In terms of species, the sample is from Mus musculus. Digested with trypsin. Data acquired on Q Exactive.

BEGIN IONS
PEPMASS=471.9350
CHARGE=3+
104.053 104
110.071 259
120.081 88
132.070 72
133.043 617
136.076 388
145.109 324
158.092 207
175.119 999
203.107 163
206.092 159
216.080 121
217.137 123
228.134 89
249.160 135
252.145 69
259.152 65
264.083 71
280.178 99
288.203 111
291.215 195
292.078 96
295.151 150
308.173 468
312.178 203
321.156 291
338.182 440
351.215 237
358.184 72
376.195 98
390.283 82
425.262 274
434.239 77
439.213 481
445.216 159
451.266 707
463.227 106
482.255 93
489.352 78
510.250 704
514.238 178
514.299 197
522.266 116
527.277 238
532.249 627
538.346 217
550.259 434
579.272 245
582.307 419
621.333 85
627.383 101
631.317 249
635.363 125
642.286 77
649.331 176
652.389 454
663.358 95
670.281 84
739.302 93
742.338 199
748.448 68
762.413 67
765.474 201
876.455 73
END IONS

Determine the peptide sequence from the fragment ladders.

Taking the precursor at m/z 471.9350 with its charge of 3+, we get a neutral mass of 1412.783 Da.

y series read C-terminus first; origin at water plus a proton (19.018):
y1 175.119: +156.101 = R
y2 312.178: +137.059 = H
y3 425.262: +113.084 = L/I
y4 538.346: +113.084 = L/I
y5 652.389: +114.043 = N
y6 765.474: +113.085 = L/I
Gap from the last y ion to MH+: 648.32 = a gap of unknown composition

Start at 1.007 (a proton) and follow the b series from the N-terminus:
b? 376.195: +375.188 = a gap that fits A + C(+57.02), after taking off the terminal +144.10 (order open)
b? 463.227: +87.032 = S
b? 550.259: +87.032 = S
b? 649.331: +99.072 = V
b? 762.413: +113.082 = L/I
b? 876.455: +114.042 = N

From these steps alone: (375.188 Da)SSVLNLLHR. Read L as L or I.

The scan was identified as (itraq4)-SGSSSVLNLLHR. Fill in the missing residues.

(itraq4)-SGS weighs 375.188, for the gap of 375.188.
Total: 1412.786 Da calculated, 1412.783 Da from the precursor.

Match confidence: firm
Ions assigned: immonium H 110.071, whole tag 145.109, y1-NH3 158.092, y1 175.119, y2-NH3 295.151, y2 312.178, b3-H2O 358.184, b3 376.195, y3 425.262, b4-H2O 445.216, b4 463.227, a5 522.266, b5-H2O 532.249, y4 538.346, b5 550.259, a6 621.333, b6-H2O 631.317, y5-NH3 635.363, b6 649.331, y5 652.389, y6-NH3 748.448, b7 762.413, y6 765.474, b8 876.455